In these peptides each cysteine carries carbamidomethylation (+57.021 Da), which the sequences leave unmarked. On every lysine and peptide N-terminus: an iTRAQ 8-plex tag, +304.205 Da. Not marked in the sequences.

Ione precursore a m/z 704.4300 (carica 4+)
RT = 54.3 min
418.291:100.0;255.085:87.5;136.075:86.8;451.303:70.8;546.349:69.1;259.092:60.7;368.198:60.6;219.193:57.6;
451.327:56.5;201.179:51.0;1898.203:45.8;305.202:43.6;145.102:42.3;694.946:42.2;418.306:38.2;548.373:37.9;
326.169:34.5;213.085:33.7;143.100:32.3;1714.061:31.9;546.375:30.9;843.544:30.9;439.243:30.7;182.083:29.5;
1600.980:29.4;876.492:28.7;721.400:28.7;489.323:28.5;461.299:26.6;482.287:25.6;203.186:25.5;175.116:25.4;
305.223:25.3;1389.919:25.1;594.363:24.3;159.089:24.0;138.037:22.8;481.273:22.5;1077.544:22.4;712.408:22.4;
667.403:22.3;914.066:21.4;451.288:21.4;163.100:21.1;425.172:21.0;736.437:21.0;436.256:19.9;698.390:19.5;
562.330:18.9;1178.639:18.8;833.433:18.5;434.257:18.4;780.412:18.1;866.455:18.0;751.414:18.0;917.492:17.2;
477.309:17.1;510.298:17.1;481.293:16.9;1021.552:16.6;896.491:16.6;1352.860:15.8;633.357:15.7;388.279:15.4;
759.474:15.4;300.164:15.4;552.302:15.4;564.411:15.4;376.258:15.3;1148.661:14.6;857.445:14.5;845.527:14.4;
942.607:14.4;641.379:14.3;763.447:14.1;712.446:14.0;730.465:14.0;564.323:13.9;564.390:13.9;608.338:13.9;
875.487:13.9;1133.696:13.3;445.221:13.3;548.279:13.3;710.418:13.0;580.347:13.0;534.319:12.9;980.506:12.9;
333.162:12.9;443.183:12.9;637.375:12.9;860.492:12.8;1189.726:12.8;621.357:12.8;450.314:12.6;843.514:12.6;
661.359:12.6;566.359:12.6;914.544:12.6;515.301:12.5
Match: IQPSILKPDIIAPGVNILAAY
Probability: 0.99
Alternative assignments: nothing close
Modifications: only the fixed ones; Formula: C118[13C]14H220N30[15N]2O34; Matched intensity: 22%; Backbone bonds with an ion: 11 of 20; Peptide ends: one end was not made by the enzyme
Peaks accounted for: b1 418.291, immonium Y 136.075, b2 546.349, b12 1898.203, b7++ 694.946, int PDI 326.169, b10 1714.061, y1 182.083, b9 1600.980, int PGVNI 481.273, b11++ 914.066, y9 917.492, y7 763.447, b17++ 1189.726, b5 843.514

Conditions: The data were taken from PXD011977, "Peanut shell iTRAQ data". The origin of the sample is Arachis hypogaea. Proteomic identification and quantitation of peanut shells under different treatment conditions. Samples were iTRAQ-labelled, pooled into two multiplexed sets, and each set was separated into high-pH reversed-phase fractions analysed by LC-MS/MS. Proteolytic enzyme: trypsin. These spectra were measured on TripleTOF 5600.